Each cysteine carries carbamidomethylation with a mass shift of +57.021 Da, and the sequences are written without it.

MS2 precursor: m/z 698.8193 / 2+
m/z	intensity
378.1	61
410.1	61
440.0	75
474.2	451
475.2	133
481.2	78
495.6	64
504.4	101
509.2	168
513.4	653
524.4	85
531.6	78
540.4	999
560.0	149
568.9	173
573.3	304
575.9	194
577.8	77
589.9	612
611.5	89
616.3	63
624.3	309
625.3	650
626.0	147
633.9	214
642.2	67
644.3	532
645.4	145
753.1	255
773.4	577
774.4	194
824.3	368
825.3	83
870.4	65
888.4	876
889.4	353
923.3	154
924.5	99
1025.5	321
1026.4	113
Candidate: [Acetyl]-AEEHDEAVRVAE, 99%
Chemical formula: C57H89N17O24
Monoisotopic mass: 1395.6266 Da
Share of listed intensity explained: 88%
Cleavages seen: 11 of 11
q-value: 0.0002
Protein match: Small ribosomal subunit protein uS19A (rps1501, O94715)
Protein's organism: Schizosaccharomyces pombe
Observed mass: 1395.624 Da
Residues whose order the peaks leave open: none
Peak annotations: y7-H2O(2+) at 378.1, y4 at 474.2, y4 13C at 475.2, a4 at 481.2, y9-H2O(2+) at 504.4, b4 at 509.2, y9(2+) at 513.4, b9(2+) at 540.4, y10-H2O(2+) at 568.9, y5 at 573.3, y10(2+) at 577.8, b10(2+) at 589.9, b5 at 624.3, b11(2+) at 625.3, y11(2+) at 642.2, y6 at 644.3, y6 13C at 645.4, b6 at 753.1, y7 at 773.4, y7 13C at 774.4, b7 at 824.3, b7 13C at 825.3, y8-H2O at 870.4, y8 at 888.4, y8 13C at 889.4, b8 at 923.3, b8 13C at 924.5, y9 at 1025.5, y9 13C at 1026.4

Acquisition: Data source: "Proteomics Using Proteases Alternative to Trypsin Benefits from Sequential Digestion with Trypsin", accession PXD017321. Sample from Schizosaccharomyces pombe OY26. Sample details: strain: oy26; material: whole cell lysate; extract: in-gel digest with GluC. Digested with Glu-C. The measurements used LTQ Orbitrap Elite as the mass spectrometer and CID for fragmentation. Fragment tolerance: 0.5 m/z.